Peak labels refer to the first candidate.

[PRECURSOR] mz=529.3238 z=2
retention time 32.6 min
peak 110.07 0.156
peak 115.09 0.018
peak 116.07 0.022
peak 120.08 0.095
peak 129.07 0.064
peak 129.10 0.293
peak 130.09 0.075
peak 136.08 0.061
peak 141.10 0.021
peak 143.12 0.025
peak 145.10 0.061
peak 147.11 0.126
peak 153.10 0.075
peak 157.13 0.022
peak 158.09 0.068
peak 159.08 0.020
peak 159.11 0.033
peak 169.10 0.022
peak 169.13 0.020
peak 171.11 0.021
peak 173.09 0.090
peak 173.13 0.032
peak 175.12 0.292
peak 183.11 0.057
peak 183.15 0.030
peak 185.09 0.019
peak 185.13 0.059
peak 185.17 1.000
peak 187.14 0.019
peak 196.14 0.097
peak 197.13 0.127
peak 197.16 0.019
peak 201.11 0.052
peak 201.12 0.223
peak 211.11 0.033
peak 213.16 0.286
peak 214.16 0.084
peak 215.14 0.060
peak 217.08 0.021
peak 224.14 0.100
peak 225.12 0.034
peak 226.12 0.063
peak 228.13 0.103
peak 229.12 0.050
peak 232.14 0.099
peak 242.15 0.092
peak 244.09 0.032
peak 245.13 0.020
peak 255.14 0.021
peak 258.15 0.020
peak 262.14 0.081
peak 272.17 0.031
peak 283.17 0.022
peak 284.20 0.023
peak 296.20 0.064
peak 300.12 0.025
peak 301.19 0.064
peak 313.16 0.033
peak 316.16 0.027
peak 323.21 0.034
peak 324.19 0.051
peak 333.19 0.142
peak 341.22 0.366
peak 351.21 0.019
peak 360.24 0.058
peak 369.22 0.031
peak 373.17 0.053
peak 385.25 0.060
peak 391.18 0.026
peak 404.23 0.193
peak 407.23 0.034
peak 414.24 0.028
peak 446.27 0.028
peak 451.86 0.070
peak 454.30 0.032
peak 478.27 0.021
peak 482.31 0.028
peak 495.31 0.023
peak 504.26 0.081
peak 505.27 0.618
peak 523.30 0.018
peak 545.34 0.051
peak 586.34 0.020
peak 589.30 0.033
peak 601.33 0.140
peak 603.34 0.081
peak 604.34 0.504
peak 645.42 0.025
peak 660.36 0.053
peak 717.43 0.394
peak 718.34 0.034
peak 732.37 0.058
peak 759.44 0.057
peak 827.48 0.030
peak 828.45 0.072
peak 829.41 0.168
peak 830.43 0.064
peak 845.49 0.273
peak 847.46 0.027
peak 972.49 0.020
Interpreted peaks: 175.12 -> y1; 333.19 -> y3; 404.23 -> y4; 505.27 -> y5; 604.34 -> y6; 717.43 -> y7; 845.49 -> y8; 213.16 -> b2; 341.22 -> b3; 454.30 -> b4; 158.09 -> y1-NH3; 245.13 -> y2-NH3; 316.16 -> y3-NH3; 827.48 -> y8-H2O; 828.45 -> y8-NH3; 414.24 -> y8-H2O^2; 323.21 -> b3-H2O; 324.19 -> b3-NH3; 185.17 -> a2; 145.10 -> int TA-CO; 159.08 -> int AS; 173.09 -> int TA; 173.13 -> int VT-CO; 183.11 -> int VT-H2O; 201.12 -> int VT; 214.16 -> int QL-CO; 228.13 -> int VQ; 242.15 -> int QL
Proposed peptide: LVQLVTAASR
Match confidence: 99%
Calculated monoisotopic mass: 1056.6291 Da
Precursor mass error: +3.7 ppm
Matched intensity: 58%
Protein's organism: Homo sapiens
Order not shown by the fragments: L1-V2, A8-S9

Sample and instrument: Organism(s): Homo sapiens. Which fragmentation method? HCD.